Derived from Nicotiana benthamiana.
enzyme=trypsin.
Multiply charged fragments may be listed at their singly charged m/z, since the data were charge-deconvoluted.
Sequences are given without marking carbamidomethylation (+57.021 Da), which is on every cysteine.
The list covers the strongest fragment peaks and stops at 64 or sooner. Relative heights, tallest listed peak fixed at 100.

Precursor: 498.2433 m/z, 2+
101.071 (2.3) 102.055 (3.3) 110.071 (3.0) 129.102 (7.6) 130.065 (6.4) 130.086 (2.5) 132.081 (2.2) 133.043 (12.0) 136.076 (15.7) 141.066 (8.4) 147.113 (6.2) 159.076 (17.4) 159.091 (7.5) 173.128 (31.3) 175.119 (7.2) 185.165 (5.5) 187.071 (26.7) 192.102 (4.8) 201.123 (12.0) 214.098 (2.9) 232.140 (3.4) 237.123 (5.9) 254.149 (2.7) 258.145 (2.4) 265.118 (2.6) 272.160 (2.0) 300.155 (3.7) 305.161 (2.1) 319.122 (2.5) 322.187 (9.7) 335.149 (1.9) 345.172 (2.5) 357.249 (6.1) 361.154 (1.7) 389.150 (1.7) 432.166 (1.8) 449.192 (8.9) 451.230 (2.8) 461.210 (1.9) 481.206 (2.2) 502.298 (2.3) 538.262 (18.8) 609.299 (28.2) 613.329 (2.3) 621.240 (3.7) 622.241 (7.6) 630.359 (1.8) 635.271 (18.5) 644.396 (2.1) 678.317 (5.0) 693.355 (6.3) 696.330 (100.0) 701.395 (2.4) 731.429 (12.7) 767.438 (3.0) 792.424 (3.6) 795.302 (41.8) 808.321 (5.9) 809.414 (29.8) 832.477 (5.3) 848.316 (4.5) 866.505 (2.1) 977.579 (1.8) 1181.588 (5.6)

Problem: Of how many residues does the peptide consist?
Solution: 9 residues long.

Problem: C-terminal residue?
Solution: R, arginine.

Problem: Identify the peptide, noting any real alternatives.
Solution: GEISASEFR (confidence 0.99)

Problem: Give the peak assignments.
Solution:
immonium E 102.06
a2 159.08
IS-CO internal 173.13
y1 175.12
b2 187.07
IS internal 201.12
a3 272.16
b3 300.16
y2-NH3 305.16
y2 322.19
y3 451.23
y4 538.26
y5 609.30
y6-H2O 678.32
y6 696.33
y7 809.41

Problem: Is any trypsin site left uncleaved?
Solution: It has none.

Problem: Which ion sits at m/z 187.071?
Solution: The ion b2 gives the peak at m/z 187.071; it corresponds to the first 2 residues (GE), charge 1+.

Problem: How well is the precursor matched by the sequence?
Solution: The expected m/z is 498.2433, making the error +0.1 ppm.

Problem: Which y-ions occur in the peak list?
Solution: y1, y2, y3, y4, y5, y6 and y7.